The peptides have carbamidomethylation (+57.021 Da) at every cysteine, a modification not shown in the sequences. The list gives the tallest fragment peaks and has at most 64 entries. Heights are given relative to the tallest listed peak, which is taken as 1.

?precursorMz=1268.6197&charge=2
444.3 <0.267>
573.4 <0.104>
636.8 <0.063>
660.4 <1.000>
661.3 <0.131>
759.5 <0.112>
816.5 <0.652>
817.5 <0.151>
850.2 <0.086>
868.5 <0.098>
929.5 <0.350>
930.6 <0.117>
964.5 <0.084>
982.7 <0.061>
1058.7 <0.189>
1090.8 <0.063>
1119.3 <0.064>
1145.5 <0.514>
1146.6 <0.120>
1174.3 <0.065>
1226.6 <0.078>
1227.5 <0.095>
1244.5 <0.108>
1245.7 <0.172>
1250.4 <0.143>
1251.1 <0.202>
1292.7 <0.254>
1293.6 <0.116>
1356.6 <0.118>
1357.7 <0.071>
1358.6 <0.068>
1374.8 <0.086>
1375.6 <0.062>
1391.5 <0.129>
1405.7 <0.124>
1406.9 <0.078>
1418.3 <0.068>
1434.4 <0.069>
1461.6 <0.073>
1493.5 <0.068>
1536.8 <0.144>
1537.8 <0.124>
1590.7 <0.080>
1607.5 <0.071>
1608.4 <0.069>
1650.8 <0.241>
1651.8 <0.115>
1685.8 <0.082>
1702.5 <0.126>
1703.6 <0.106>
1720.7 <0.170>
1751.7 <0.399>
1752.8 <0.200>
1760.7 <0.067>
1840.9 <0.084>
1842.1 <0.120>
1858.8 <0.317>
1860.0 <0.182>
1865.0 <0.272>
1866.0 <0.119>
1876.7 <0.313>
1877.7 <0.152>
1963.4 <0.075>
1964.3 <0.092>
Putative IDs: {"GNEGGSGILTNMLFSELGVSEPTAR": "firm, 99%"}
Chemical formula: C107H174N30O39S; Calculated monoisotopic mass: 2535.2275 Da; Matched intensity: 78%; Cleavages seen: 14 of 24; Protein: DEAD-box ATP-dependent RNA helicase 27 (Os03g0802700, Q84T03); Species: Oryza sativa; Neutral mass: 2535.225 Da
Interpreted peaks: y(4) = 444.3, y(5) = 573.4, y(6) = 660.4, y(7) = 759.5, y(8) = 816.5, y(9) = 929.5, y(10) = 1058.7, y(11) = 1145.5, y(12) = 1292.7, y(13) = 1405.7, y(14) = 1536.8, y(15) = 1650.8, y(16) = 1751.7, y(17) = 1865.0, b(13) = 1244.5, b(14) = 1391.5, b(16) = 1607.5, b(17) = 1720.7, b(19) = 1876.7, y(23)-H2O^2+ = 1174.3, b(10)-H2O = 868.5, b(13)-H2O = 1226.6, b(13)-NH3 = 1227.5, b(14)-NH3 = 1374.8, b(15)-NH3 = 1461.6, b(16)-NH3 = 1590.7, b(18)-NH3 = 1760.7, b(19)-H2O = 1858.8, y(6) isotope = 661.3, y(8) isotope = 817.5, y(9) isotope = 930.6, y(11) isotope = 1146.6, y(12) isotope = 1293.6, b(14)-NH3 isotope = 1375.6, y(13) isotope = 1406.9, y(14) isotope = 1537.8, b(16) isotope = 1608.4, y(15) isotope = 1651.8, y(16) isotope = 1752.8, y(17) isotope = 1866.0, b(19) isotope = 1877.7

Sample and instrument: Material from Oryza sativa was analysed. The sample: material: undifferentiated cultured cells; extract: tryptic digest. The sample was digested using trypsin. Analysis was carried out on LTQ Orbitrap. MS2 resolution: low (0.5 m/z tolerance).